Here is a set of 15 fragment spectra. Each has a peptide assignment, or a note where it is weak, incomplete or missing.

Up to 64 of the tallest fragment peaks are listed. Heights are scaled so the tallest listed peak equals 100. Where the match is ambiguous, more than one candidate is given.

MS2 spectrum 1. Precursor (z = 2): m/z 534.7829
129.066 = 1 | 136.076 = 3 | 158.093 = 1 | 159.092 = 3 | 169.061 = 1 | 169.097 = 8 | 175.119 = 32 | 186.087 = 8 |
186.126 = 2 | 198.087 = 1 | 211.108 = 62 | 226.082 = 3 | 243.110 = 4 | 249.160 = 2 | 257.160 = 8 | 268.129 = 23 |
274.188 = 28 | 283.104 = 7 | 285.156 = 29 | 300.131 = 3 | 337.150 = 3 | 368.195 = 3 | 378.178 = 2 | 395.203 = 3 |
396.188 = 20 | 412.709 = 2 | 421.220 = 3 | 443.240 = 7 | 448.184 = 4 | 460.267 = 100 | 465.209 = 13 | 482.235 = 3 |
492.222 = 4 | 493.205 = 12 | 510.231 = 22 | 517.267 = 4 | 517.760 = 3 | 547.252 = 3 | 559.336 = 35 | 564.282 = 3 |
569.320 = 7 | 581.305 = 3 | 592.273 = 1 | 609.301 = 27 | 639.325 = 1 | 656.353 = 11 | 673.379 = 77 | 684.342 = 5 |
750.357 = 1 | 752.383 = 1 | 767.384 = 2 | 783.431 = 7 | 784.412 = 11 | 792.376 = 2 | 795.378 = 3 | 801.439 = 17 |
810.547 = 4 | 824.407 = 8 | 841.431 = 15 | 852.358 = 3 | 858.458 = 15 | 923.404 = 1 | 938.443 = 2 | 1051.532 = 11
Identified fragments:
* 175.119 = y(1)
* 274.188 = y(2)
* 460.267 = y(3)
* 559.336 = y(4)
* 673.379 = y(5)
* 801.439 = y(6)
* 858.458 = y(7)
* 211.108 = b(2)
* 268.129 = b(3)
* 396.188 = b(4)
* 510.231 = b(5)
* 609.301 = b(6)
* 795.378 = b(7)
* 158.093 = y(1)-NH3
* 257.160 = y(2)-NH3
* 443.240 = y(3)-NH3
* 656.353 = y(5)-NH3
* 784.412 = y(6)-NH3
* 841.431 = y(7)-NH3
* 421.220 = y(7)-NH3++
* 938.443 = y(8)-NH3
* 378.178 = b(4)-H2O
* 492.222 = b(5)-H2O
* 493.205 = b(5)-NH3
* 592.273 = b(6)-NH3
* 368.195 = a(4)
* 482.235 = a(5)
* 581.305 = a(6)
* 767.384 = a(7)
* 186.087 = int. GQ
* 243.110 = int. QN
* 283.104 = int. N(-nh3)GQ
* 300.131 = int. GQN
* 159.092 = imm. W
Proposed peptide: LN(-nh3)GQNVWVR
Certainty: 0.65
Next best: none found
Neutral mass: 1067.551 Da

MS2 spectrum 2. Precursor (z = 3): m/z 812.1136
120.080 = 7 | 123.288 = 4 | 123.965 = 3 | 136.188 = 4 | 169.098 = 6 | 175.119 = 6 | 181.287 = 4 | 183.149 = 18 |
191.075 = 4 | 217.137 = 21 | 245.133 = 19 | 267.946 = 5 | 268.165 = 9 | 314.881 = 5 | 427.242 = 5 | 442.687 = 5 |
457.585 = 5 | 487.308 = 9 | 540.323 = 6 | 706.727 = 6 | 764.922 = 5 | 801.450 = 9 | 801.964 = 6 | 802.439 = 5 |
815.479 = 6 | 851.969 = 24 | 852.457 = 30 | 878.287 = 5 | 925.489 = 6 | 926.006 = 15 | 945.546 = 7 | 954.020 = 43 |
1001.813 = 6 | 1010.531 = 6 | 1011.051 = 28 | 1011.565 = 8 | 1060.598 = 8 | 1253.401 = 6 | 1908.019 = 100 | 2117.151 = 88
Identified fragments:
* 175.119 = y(1)
* 487.308 = y(4)
* 801.450 = y(15)++
* 851.969 = y(16)++
* 925.489 = y(17)++
* 954.020 = y(18)++
* 2117.151 = y(20)
* 245.133 = b(2)
* 217.137 = a(2)
* 169.098 = int. AP
* 268.165 = int. PLG
* 120.080 = imm. F
Proposed peptide: MLAPLGFTGQIPFLSLGSDVGRR selected as M+2
Certainty: 0.90
Next best: none found
Intensity explained: 44%; Neutral mass: 2433.319 Da (M+2 peak)

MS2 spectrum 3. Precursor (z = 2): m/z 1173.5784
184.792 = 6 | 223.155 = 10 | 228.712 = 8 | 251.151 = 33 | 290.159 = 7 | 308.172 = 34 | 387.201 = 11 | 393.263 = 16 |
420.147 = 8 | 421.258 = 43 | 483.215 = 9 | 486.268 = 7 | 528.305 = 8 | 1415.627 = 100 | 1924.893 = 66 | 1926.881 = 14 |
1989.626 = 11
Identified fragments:
* 387.201 = y(3)
* 486.268 = y(4)
* 1415.627 = y(12)
* 1924.893 = y(17)
* 251.151 = b(2)
* 308.172 = b(3)
* 421.258 = b(4)
* 290.159 = b(3)-H2O
* 223.155 = a(2)
* 393.263 = a(4)
Proposed peptide: HLGIPALLDPEDMVENDVPDR selected as M+1
Certainty: 0.90
Next best: none found
Intensity explained: 84%; Neutral mass: 2345.142 Da (M+1 peak)

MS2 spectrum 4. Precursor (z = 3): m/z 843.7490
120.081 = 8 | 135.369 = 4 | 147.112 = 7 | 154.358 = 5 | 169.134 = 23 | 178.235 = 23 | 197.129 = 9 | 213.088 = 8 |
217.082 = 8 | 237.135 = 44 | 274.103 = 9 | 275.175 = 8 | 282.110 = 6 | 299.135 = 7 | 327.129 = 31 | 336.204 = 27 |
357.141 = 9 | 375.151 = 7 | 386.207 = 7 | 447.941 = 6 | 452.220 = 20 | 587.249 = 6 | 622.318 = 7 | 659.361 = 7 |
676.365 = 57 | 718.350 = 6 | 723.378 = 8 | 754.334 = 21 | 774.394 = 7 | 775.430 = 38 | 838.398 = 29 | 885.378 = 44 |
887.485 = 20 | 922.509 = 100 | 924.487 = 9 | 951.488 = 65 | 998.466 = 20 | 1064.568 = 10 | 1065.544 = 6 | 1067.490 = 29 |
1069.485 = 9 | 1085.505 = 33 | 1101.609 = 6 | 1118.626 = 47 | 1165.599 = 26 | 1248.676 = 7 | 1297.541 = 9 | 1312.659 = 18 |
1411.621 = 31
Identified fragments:
* 147.112 = y(1)
* 275.175 = y(2)
* 676.365 = y(6)
* 775.430 = y(7)
* 922.509 = y(8)
* 1118.626 = y(10)
* 237.135 = b(2)
* 336.204 = b(3)
* 754.334 = b(7)
* 885.378 = b(8)
* 998.466 = b(9)
* 1085.505 = b(10)
* 1411.621 = b(13)
* 386.207 = y(3)-NH3
* 1101.609 = y(10)-NH3
* 1067.490 = b(10)-H2O
* 169.134 = int. PV-CO
* 197.129 = int. PV
* 213.088 = int. PD
* 217.082 = int. TN(deam)
* 327.129 = int. PDN
* 120.081 = imm. F
Proposed peptide: VHVSTN(deam)DMLSPDNPVFVTATQQK
Certainty: 0.95
Next best: none found
Intensity explained: 64%; Neutral mass: 2528.225 Da

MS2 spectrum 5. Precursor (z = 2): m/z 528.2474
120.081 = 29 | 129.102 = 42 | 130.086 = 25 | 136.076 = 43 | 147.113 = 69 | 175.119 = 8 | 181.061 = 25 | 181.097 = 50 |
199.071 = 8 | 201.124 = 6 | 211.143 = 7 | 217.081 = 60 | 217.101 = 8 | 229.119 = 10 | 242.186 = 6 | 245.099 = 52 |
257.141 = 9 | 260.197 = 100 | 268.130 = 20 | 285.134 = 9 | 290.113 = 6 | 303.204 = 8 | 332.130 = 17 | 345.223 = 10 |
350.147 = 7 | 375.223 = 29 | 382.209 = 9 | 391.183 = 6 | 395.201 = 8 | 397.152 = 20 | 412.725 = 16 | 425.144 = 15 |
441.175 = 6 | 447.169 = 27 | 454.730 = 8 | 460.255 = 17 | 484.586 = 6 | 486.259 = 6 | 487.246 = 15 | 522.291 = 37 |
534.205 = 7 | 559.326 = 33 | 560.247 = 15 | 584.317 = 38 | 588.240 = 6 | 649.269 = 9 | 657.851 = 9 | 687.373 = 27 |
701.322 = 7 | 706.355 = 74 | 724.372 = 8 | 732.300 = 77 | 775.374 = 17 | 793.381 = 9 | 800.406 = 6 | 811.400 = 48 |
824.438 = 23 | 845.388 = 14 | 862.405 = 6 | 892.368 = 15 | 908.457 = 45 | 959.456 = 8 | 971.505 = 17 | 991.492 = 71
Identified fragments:
* 147.113 = y(1)
* 260.197 = y(2)
* 375.223 = y(3)
* 522.291 = y(4)
* 724.372 = y(5)
* 811.400 = y(6)
* 908.457 = y(7)
* 454.730 = y(7)++
* 245.099 = b(2)
* 332.130 = b(3)
* 534.205 = b(4)
* 129.102 = y(1)-H2O
* 130.086 = y(1)-NH3
* 242.186 = y(2)-H2O
* 706.355 = y(5)-H2O
* 793.381 = y(6)-H2O
* 181.097 = b(2)-CH4SO
* 268.130 = b(3)-CH4SO
* 732.300 = b(6)-CH4SO
* 845.388 = b(7)-CH4SO
* 217.101 = a(2)
* 120.081 = imm. F
Proposed peptide: M(ox)PSW(ox)FDLK
Certainty: 0.90
Next best: none found
Intensity explained: 53%; Neutral mass: 1054.480 Da

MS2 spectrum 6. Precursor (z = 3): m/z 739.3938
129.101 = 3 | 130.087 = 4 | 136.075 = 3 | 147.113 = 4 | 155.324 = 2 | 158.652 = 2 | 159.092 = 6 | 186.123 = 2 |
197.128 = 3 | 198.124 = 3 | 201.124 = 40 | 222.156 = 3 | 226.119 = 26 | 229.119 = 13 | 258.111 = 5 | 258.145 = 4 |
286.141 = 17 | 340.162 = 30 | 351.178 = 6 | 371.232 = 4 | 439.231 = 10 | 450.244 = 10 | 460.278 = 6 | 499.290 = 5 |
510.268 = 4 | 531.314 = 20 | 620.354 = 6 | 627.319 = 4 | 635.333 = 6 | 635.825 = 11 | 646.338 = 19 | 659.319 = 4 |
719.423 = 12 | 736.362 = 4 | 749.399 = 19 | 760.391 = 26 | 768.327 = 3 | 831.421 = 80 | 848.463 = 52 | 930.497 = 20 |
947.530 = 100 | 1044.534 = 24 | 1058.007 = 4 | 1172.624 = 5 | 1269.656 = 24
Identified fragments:
* 147.113 = y(1)
* 460.278 = y(4)
* 531.314 = y(5)
* 646.338 = y(6)
* 760.391 = y(7)
* 831.421 = y(8)
* 930.497 = y(9)
* 1044.534 = y(10)
* 1269.656 = y(12)
* 635.333 = y(12)++
* 229.119 = b(2)
* 286.141 = b(3)
* 749.399 = b(7)
* 848.463 = b(8)
* 947.530 = b(9)
* 129.101 = y(1)-H2O
* 130.087 = y(1)-NH3
* 371.232 = y(3)-H2O
* 201.124 = a(2)
* 258.145 = a(3)
* 197.128 = int. VP
* 198.124 = int. PQ-CO
* 226.119 = int. PQ
* 258.111 = int. N(deam)AA
* 340.162 = int. PQN
* 351.178 = int. VNH
* 439.231 = int. VPQN
* 450.244 = int. VNHV
* 510.268 = int. PQNVA
Proposed peptide: DLGIVNHVVPQNVANN(deam)AALEK
Certainty: 0.95
Next best: none found
Intensity explained: 88%; Neutral mass: 2215.160 Da

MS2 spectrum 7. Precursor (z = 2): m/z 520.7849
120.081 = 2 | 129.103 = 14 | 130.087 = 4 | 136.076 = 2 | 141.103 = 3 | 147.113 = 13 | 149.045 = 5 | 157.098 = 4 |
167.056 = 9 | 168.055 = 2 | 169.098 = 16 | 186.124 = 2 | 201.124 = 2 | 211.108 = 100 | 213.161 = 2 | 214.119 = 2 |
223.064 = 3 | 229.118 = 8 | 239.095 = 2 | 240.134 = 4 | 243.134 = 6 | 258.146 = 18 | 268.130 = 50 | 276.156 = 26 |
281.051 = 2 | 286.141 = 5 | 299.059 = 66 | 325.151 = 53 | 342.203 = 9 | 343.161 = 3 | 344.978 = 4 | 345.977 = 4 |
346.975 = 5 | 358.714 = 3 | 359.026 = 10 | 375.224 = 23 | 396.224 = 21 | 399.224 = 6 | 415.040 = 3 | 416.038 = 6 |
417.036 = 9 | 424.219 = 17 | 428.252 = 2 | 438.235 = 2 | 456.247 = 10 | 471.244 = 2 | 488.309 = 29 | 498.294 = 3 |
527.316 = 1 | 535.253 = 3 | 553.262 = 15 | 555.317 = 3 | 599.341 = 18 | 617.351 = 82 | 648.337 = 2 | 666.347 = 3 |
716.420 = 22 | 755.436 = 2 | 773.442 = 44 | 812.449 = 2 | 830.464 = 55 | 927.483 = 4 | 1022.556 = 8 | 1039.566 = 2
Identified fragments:
* 147.113 = y(1)
* 276.156 = y(2)
* 375.224 = y(3)
* 488.309 = y(4)
* 617.351 = y(5)
* 716.420 = y(6)
* 358.714 = y(6)++
* 773.442 = y(7)
* 830.464 = y(8)
* 927.483 = y(9)
* 211.108 = b(2)
* 268.130 = b(3)
* 325.151 = b(4)
* 424.219 = b(5)
* 553.262 = b(6)
* 666.347 = b(7)
* 129.103 = y(1)-H2O
* 130.087 = y(1)-NH3
* 258.146 = y(2)-H2O
* 599.341 = y(5)-H2O
* 755.436 = y(7)-H2O
* 812.449 = y(8)-H2O
* 535.253 = b(6)-H2O
* 648.337 = b(7)-H2O
* 240.134 = a(3)
* 396.224 = a(5)
* 157.098 = int. GV
* 201.124 = int. VE-CO
* 213.161 = int. LV
* 214.119 = int. GGV
* 229.118 = int. VE
* 243.134 = int. EL
* 286.141 = int. GVE
* 342.203 = int. VEL
* 343.161 = int. GGVE
* 399.224 = int. GVEL
* 471.244 = int. ELVE
Proposed peptide: LN(-nh3)GGVELVEK
Certainty: 0.75
Next best: none found
Neutral mass: 1039.555 Da

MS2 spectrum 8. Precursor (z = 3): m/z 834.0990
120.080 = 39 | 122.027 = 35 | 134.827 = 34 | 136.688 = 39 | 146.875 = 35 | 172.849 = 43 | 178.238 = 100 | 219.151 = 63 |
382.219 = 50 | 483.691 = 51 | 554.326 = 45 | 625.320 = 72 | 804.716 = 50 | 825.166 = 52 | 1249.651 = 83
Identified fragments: no ion series assigned
Proposed peptide: no confident match
Neutral mass: 2499.275 Da

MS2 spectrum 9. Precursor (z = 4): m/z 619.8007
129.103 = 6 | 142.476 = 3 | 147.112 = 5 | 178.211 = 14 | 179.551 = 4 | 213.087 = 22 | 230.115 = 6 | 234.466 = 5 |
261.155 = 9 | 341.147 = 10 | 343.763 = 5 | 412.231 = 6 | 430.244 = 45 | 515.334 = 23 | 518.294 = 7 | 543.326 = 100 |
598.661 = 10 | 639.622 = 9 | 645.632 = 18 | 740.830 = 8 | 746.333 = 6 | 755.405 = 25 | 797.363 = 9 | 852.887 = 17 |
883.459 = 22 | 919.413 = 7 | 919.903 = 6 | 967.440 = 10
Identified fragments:
* 147.112 = y(1)
* 261.155 = y(2)
* 518.294 = y(5)
* 740.830 = y(13)++
* 797.363 = y(14)++
* 967.440 = y(17)++
* 430.244 = b(4)
* 543.326 = b(5)
* 755.405 = b(7)
* 883.459 = b(8)
* 129.103 = y(1)-H2O
* 852.887 = y(15)-NH3++
* 412.231 = b(4)-H2O
* 515.334 = a(5)
* 213.087 = int. PD
* 341.147 = int. PDQ
Proposed peptide: RATTLPDQLENNHHESN(deam)GTVNK
Certainty: 0.65
Next best: RATTLPDQLENN(deam)HHESNGTVNK, probability 0.10; RATTLPDQLEN(deam)NHHESNGTVNK, probability 0.10
Positional isomers that this scan does not fully resolve.
Neutral mass: 2475.174 Da

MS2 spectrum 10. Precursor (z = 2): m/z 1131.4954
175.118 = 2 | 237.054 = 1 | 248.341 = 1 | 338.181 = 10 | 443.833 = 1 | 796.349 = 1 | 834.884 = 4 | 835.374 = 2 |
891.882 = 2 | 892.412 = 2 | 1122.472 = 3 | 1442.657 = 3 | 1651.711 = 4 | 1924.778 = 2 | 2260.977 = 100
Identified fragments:
* 175.118 = y(1)
* 338.181 = y(2)
* 796.349 = y(6)
* 1442.657 = y(11)
* 834.884 = y(13)++
* 1651.711 = y(13)-NH3
* 1122.472 = p-NH3++
* 2260.977 = p
Proposed peptide: AMFENPEFEVDREAEEYR selected as M+1
Certainty: 0.90
Next best: none found
Intensity explained: 92%; Neutral mass: 2260.976 Da (M+1 peak)

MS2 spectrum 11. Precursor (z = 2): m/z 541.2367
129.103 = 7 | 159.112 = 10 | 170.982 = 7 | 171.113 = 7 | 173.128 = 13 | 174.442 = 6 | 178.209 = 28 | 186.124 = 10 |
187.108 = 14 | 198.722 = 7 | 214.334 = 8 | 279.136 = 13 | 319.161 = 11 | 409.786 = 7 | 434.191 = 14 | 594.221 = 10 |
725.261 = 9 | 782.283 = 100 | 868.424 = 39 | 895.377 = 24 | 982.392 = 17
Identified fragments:
* 319.161 = y(3)
* 434.191 = y(4)
* 594.221 = y(5)
* 725.261 = y(6)
* 782.283 = y(7)
* 895.377 = y(8)
* 982.392 = y(9)
* 187.108 = b(2)
* 129.103 = y(1)-H2O
* 159.112 = a(2)
* 171.113 = int. IG
Proposed peptide: VSIGMC(cam)N(deam)GDK
Certainty: 0.98
Next best: none found
Intensity explained: 62%; Neutral mass: 1080.459 Da

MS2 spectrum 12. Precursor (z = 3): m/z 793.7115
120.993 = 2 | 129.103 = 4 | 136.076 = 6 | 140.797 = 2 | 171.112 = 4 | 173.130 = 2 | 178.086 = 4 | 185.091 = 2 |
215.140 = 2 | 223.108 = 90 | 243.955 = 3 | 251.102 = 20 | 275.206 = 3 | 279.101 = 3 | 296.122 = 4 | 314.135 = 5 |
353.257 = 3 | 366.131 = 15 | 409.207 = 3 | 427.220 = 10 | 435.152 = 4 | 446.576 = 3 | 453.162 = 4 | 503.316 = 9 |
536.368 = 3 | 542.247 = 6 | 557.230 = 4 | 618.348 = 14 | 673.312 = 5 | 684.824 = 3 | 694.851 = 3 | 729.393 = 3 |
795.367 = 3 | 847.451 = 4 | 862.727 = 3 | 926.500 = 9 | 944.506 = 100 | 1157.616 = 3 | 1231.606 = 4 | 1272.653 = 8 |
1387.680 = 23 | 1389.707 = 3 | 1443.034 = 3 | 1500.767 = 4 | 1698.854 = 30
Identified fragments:
* 275.206 = y(2)
* 503.316 = y(4)
* 618.348 = y(5)
* 847.451 = y(7)
* 944.506 = y(8)
* 1157.616 = y(10)
* 1272.653 = y(11)
* 1387.680 = y(12)
* 1500.767 = y(13)
* 1698.854 = y(15)
* 251.102 = b(2)
* 366.131 = b(3)
* 453.162 = b(4)
* 129.103 = y(1)-H2O
* 926.500 = y(8)-H2O
* 435.152 = b(4)-H2O
* 223.108 = a(2)
* 215.140 = int. TI
* 296.122 = int. DPT-H2O
* 314.135 = int. DPT
* 427.220 = int. IDPT
* 542.247 = int. PTIDD
* 136.076 = imm. Y
Proposed peptide: SYDSIDPTIDDNVPTQN(deam)DIKK
Certainty: 0.98
Next best: none found
Intensity explained: 85%; Neutral mass: 2378.113 Da

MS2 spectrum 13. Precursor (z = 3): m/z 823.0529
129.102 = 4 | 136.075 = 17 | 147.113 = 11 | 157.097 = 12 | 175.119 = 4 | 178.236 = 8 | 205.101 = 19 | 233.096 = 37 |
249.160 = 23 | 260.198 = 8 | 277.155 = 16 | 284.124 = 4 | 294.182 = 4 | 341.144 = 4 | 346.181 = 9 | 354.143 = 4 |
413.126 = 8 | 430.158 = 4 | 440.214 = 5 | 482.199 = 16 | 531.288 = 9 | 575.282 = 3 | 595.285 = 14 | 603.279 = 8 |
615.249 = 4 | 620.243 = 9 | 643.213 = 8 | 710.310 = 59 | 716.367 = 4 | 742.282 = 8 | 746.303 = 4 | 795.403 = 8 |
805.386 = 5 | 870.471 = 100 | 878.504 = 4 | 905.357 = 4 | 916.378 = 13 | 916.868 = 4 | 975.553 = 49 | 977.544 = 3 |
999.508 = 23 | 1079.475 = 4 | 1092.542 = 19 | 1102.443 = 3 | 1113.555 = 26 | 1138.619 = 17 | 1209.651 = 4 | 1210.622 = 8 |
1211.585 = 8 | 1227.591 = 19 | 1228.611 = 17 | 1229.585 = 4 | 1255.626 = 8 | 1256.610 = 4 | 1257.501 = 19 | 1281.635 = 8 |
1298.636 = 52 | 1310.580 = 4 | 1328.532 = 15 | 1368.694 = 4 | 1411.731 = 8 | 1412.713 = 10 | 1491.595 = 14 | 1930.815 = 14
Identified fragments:
* 147.113 = y(1)
* 260.198 = y(2)
* 878.504 = y(8)
* 975.553 = y(9)
* 1138.619 = y(10)
* 1209.651 = y(11)
* 413.126 = b(3)
* 643.213 = b(5)
* 742.282 = b(6)
* 905.357 = b(7)
* 1257.501 = b(11)
* 1328.532 = b(12)
* 1491.595 = b(13)
* 746.303 = b(13)++
* 916.378 = b(17)++
* 1930.815 = b(18)
* 129.102 = y(1)-H2O
* 1102.443 = b(10)-H2O
* 620.243 = b(11)-H2O++
* 284.124 = int. PGE
* 341.144 = int. PGEG
* 440.214 = int. PGEGV
* 603.279 = int. PGEGVY
* 136.075 = imm. Y
Proposed peptide: DC(cam)HTEVYAGSHAYPGEGVYILK selected as M+1
Certainty: 0.99
Next best: none found
Intensity explained: 30%; Neutral mass: 2466.137 Da (M+1 peak)

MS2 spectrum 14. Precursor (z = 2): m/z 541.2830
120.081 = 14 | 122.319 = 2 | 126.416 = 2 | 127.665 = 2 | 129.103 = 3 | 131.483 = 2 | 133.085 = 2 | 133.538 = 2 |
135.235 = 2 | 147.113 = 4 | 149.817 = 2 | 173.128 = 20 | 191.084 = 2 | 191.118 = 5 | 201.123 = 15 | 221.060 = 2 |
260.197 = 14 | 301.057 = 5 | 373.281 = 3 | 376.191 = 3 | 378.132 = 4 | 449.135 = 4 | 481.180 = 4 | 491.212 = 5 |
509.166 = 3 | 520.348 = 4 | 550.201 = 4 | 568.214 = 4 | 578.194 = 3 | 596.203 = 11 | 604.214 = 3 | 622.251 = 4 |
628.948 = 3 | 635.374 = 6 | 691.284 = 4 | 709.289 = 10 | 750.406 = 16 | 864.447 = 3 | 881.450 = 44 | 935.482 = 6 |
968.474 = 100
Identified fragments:
* 147.113 = y(1)
* 260.197 = y(2)
* 373.281 = y(3)
* 520.348 = y(4)
* 635.374 = y(5)
* 750.406 = y(6)
* 881.450 = y(7)
* 968.474 = y(8)
* 201.123 = b(2)
* 709.289 = b(6)
* 129.103 = y(1)-H2O
* 691.284 = b(6)-H2O
* 173.128 = a(2)
* 378.132 = int. N(deam)DF
* 449.135 = int. SMN(deam)D
* 491.212 = int. N(deam)DFI
* 120.081 = imm. F
Proposed peptide: ISMN(deam)DFIIK
Certainty: 0.99
Next best: none found
Intensity explained: 77%; Neutral mass: 1080.551 Da

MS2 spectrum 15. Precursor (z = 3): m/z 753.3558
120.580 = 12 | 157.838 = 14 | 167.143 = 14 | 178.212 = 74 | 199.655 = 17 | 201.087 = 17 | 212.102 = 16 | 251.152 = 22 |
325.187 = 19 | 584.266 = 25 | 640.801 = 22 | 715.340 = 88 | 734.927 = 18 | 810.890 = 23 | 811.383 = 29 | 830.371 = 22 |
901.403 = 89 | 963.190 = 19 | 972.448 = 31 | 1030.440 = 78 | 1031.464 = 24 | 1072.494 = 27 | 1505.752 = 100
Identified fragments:
* 715.340 = y(5)
* 830.371 = y(6)
* 901.403 = y(7)
* 1030.440 = y(8)
* 584.266 = y(9)++
* 640.801 = y(10)++
* 810.890 = y(13)++
* 972.448 = y(16)++
* 1072.494 = y(18)++
* 201.087 = int. AE
* 251.152 = int. IH
Proposed peptide: IAEGEHPKDIHEADYFTER selected as M+1
Certainty: 0.99
Next best: none found
Intensity explained: 55%; Neutral mass: 2257.046 Da (M+1 peak)

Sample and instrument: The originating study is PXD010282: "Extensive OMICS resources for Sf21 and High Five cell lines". Species listed for the study: Spodoptera frugiperda and Trichoplusia ni. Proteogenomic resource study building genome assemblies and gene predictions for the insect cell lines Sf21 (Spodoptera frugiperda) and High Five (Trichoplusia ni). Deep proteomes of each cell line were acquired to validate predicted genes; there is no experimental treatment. The protease used was trypsin. Charge deconvolution was applied to those fragments whose charge was readable.